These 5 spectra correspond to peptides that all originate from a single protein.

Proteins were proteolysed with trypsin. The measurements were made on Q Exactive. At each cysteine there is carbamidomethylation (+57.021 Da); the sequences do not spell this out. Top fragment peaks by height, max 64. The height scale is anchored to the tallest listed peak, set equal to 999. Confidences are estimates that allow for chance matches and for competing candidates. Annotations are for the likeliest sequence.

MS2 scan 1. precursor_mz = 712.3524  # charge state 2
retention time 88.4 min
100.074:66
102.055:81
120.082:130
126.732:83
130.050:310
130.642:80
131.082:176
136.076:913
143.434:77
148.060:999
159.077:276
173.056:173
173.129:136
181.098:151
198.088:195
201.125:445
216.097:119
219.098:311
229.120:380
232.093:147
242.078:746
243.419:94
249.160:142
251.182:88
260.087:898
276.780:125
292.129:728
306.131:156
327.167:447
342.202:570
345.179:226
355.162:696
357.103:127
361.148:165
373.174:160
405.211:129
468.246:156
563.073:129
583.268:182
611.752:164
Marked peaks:
148.060  y1 +E
219.098  y2 +A
306.131  y3 +S
173.056  b2 +DG
260.087  b3 +S
373.174  b4 +I
130.050  y1-H2O
242.078  b3-H2O
355.162  b4-H2O
468.246  b5-H2O
583.268  b6-H2O
232.093  a3
345.179  a4
131.082  int(SA-CO)
159.077  int(SA)
173.129  int(SI-CO)
198.088  int(QS-H2O)
201.125  int(SI)
216.097  int(QS)
229.120  int(ID)
292.129  int(YQ)
342.202  int(IID)
405.211  int(IYQ)
102.055  immonium E
136.076  immonium Y
Putative peptide: DGSIIDIIYQSAE (99%)

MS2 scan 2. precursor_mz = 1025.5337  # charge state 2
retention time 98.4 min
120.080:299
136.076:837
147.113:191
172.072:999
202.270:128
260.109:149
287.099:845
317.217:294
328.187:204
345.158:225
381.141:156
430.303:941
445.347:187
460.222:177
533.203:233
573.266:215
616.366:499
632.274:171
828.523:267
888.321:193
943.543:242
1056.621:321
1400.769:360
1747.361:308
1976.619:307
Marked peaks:
147.113  y1 +K
317.217  y3 +GI
430.303  y4 +L
616.366  y6 +AD
828.523  y8 +VI
943.543  y9 +D
1056.621  y10 +L
1400.769  y13 +NMV
172.072  b2 +NG
287.099  b3 +D
533.203  b5-H2O
632.274  b6-H2O
328.187  int(VLD)
345.158  int(VNM)
136.076  immonium Y
Putative peptide: NGDYTVNMVLDVIADLGIK (99%)

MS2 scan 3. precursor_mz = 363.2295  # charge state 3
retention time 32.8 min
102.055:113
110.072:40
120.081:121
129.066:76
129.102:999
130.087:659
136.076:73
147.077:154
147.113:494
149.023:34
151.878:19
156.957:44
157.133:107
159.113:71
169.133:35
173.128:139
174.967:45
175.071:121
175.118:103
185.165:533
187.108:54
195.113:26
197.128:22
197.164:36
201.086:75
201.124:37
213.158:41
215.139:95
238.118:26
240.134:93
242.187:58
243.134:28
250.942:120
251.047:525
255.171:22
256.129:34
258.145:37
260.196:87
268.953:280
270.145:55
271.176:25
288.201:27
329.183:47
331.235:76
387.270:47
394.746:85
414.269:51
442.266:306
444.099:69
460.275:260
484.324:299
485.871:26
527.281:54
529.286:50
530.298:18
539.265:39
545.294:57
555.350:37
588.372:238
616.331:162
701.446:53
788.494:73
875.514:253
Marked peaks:
147.113  y1 +K
260.196  y2 +I
331.235  y3 +A
460.275  y4 +E
588.372  y5 +K
701.446  y6 +L
788.494  y7 +S
394.746  y7 2+
875.514  y8 +S
213.158  b2 +LV
129.102  y1-H2O
130.087  y1-NH3
242.187  y2-H2O
442.266  y4-H2O
185.165  a2
329.183  int(KEA)
102.055  immonium E
Putative peptide: LVSSLKEAIK (99%)

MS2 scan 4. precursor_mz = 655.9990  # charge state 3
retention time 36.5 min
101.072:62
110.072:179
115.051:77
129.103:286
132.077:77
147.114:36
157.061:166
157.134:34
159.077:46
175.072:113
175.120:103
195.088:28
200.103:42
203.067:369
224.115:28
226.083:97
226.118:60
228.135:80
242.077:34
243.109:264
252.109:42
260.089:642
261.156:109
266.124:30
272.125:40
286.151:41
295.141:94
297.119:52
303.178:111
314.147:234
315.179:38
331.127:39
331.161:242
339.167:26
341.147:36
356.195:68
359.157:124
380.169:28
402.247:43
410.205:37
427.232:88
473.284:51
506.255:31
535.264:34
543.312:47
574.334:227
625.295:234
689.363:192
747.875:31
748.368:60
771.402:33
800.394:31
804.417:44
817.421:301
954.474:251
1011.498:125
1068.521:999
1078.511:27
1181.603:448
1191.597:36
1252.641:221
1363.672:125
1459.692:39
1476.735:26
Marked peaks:
175.120  y1 +R
303.178  y3 +GA
402.247  y4 +V
473.284  y5 +A
574.334  y6 +T
689.363  y7 +D
817.421  y8 +Q
954.474  y9 +H
1011.498  y10 +G
506.255  y10 2+
1068.521  y11 +G
1181.603  y12 +I
1252.641  y13 +A
747.875  y15 2+ +NQ
804.417  y16 2+ +I
203.067  b2 +SD
260.089  b3 +G
359.157  b4 +V
286.151  y3-NH3
800.394  y8-NH3
1363.672  y14-NH3
1476.735  y15-H2O
242.077  b3-H2O
341.147  b4-H2O
175.072  a2
331.161  a4
115.051  int(GG)
195.088  int(GH)
200.103  int(QA)
228.135  int(IN)
243.109  int(NQ)
252.109  int(GGH)
266.124  int(HQ)
272.125  int(DGV)
314.147  int(NQA)
356.195  int(INQ)
380.169  int(GGHQ)
427.232  int(INQA)
101.072  immonium Q
110.072  immonium H
Putative peptide: SDGVINQAIGGHQDTAVGAR (99%)

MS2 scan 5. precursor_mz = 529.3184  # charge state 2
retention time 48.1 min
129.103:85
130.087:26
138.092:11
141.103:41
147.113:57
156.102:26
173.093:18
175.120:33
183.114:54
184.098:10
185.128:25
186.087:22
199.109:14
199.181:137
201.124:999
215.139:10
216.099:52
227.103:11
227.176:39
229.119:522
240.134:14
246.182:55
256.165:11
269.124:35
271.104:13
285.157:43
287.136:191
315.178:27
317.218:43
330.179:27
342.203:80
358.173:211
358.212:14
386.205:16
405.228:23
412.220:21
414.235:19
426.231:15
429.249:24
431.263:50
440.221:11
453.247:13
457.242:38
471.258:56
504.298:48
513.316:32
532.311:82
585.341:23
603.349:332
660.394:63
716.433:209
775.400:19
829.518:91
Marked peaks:
147.113  y1 +K
246.182  y2 +V
317.218  y3 +A
431.263  y4 +N
532.311  y5 +T
603.349  y6 +A
716.433  y7 +I
829.518  y8 +L
229.119  b2 +DL
342.203  b3 +L
129.103  y1-H2O
130.087  y1-NH3
414.235  y4-NH3
585.341  y6-H2O
201.124  a2
173.093  int(AT)
185.128  int(IA)
186.087  int(NA)
199.181  int(LL-CO)
216.099  int(TN)
227.176  int(LL)
269.124  int(ATN-H2O)
285.157  int(NAV)
287.136  int(ATN)
358.173  int(ATNA)
386.205  int(TNAV)
Putative peptide: DLLIATNAVK (99%)

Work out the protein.
Citrate lyase alpha chain (citF, A0AAE6IU37, Treponema phagedenis).

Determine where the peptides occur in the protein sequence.
LVSSLKEAIK (52-61), NGDYTVNMVLDVIADLGIK (79-97), DLLIATNAVK (257-266), SDGVINQAIGGHQDTAVGAR (392-411), DGSIIDIIYQSAE (504-516).

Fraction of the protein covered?
72 of 516 residues covered (14%).